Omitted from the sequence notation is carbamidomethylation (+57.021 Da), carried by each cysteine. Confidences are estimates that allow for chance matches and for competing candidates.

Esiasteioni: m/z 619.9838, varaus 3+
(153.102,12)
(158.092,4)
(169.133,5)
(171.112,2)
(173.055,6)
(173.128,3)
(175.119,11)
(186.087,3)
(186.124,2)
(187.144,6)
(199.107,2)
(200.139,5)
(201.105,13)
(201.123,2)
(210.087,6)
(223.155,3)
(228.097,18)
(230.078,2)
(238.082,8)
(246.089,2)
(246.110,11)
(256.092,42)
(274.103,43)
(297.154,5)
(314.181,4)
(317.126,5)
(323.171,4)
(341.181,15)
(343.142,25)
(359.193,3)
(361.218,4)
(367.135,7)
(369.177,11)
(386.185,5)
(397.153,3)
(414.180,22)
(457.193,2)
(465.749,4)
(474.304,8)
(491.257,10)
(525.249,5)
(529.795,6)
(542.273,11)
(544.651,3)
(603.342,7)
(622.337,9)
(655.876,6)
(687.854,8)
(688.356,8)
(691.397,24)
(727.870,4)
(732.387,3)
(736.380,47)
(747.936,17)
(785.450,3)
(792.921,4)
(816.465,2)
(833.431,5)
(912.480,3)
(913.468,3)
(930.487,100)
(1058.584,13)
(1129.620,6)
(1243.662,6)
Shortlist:
- DGTIPMNAKPTEEISVR	secure, 99%
Mods: none
Matched intensity: 72%
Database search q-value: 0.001
Taxon: Ruegeria pomeroyi
Termini: one end was not made by the enzyme
Order not shown by the fragments: D1-G2, S15-V16
Ion assignments: 175.119 = y1, 361.218 = y3, 474.304 = y4, 603.342 = y5, 732.387 = y6, 833.431 = y7, 930.487 = y8, 465.749 = y8++, 1058.584 = y9, 529.795 = y9++, 1129.620 = y10, 1243.662 = y11, 622.337 = y11++, 687.854 = y12++, 736.380 = y13++, 792.921 = y14++, 173.055 = b2, 274.103 = b3, 158.092 = y1-NH3, 912.480 = y8-H2O, 913.468 = y8-NH3, 727.870 = y13-NH3++, 256.092 = b3-H2O, 369.177 = b4-H2O, 246.110 = a3, 171.112 = internal PT-CO, 173.128 = internal IS-CO, 186.087 = internal NA, 199.107 = internal PT, 200.139 = internal AK, 201.123 = internal IS, 246.089 = internal MN, 314.181 = internal NAK, 317.126 = internal MNA, 343.142 = internal PMN, 414.180 = internal PMNA, 457.193 = internal PTEE, 542.273 = internal PMNAK, 688.356 = y12++ isotope

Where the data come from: Species listed for the study: Alteromonas macleodii and Ruegeria pomeroyi DSS-3. Protein extracts, tryptic digest; trap and C18 Reprosil-Gold nanoLC column, 190 min formic acid/acetonitrile gradient; Orbitrap Fusion, orbitrap MS1 at 240000 resolution, data-dependent ion-trap MS/MS, label-free. The sample: strain: DSS-3; material: cells; medium: acetate. Enzyme: trypsin. The instrument was Orbitrap Fusion.